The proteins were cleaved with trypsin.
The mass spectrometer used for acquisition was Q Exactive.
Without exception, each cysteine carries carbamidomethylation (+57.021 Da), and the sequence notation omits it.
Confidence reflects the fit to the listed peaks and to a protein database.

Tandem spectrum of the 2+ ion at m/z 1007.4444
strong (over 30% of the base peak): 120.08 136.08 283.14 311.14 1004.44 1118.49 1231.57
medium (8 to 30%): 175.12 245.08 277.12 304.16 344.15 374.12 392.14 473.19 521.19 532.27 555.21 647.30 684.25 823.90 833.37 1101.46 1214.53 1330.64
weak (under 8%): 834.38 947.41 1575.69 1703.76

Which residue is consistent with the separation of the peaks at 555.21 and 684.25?
The interval measures 129.04 and matches glutamate (E), residue mass 129.04.

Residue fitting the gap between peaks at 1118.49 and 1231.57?
The step is 113.08; leucine or isoleucine (L/I) has residue mass 113.08 and matches it.

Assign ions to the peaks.
1118.49	y9
1231.57	y10
1004.44	y8
283.14	a2
136.08	imm Y
311.14	b2
120.08	imm F
532.27	y4
1330.64	y11
175.12	y1
684.25	b5
374.12	int EDE
1101.46	y9-NH3
833.37	y6
277.12	int FE
473.19	int EDEV
1214.53	y10-NH3
555.21	b4
344.15	int DEV
647.30	y5
304.16	y2
521.19	int FEDE
245.08	int ED
1703.76	y14

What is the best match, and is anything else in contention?
YFEDEVINGNWDEVER
Estimated probability: 99%
Alternative assignments: none close

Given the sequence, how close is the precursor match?
The calculated m/z equals 1007.4449; accordingly, the error equals -0.5 ppm.

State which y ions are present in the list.
y1, y2, y4, y5, y6, y8, y9, y10, y11 and y14.

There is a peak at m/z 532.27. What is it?
m/z 532.27: y4, the last 4 residues (EVER), charge 1+.